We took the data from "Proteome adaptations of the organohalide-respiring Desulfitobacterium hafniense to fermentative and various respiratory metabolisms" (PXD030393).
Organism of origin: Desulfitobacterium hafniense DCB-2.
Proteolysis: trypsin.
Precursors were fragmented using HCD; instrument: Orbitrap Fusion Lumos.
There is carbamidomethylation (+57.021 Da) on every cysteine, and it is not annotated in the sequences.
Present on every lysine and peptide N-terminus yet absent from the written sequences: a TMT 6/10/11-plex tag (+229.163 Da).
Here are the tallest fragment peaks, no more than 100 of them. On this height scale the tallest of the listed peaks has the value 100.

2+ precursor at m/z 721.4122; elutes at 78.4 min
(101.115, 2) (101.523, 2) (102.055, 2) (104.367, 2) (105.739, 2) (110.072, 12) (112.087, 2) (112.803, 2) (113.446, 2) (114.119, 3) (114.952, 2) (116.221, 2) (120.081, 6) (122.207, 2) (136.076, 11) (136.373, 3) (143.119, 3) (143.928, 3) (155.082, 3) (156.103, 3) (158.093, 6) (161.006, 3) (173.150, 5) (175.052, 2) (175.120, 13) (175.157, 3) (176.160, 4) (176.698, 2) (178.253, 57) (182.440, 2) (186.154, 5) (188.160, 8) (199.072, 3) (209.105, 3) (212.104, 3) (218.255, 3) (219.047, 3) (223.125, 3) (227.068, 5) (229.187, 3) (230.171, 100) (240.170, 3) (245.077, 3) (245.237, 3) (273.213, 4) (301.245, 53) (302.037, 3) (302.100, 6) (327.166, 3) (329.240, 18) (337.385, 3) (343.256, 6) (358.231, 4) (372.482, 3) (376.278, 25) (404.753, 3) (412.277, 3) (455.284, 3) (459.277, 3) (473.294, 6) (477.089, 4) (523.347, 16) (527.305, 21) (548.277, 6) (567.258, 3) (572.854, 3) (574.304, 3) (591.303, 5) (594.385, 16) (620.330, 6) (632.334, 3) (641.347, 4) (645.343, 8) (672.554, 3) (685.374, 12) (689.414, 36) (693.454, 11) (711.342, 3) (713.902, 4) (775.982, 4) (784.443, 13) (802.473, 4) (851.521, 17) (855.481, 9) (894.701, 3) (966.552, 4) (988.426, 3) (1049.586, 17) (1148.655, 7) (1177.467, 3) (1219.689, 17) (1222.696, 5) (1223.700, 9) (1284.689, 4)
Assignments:
y1 +K 376.278
y2 +F 523.347
y3 +A 594.385
y4 +V 693.454
y6 +GT 851.521
y7 +D 966.552
b1 +V 329.240
b3 +M[Oxidation]D 591.303
y8-CH4SO 1049.586
b2-CH4SO 412.277
b3-CH4SO 527.305
b5-CH4SO 685.374
b6-CH4SO 784.443
b7-CH4SO 855.481
a1 301.245
parent-CH4SO++ 689.414
immonium F 120.081
intact tag 230.171
Likeliest peptide: VM[Oxidation]DGTVAFK (prob. 99%)
Mods: oxidation on M2
Chemical formula: C59[13C]8H110N12[15N]2O18S
Cleavages seen: 7 of 8
Protein's organism: Desulfitobacterium hafniense
Neutral mass: 1440.810 Da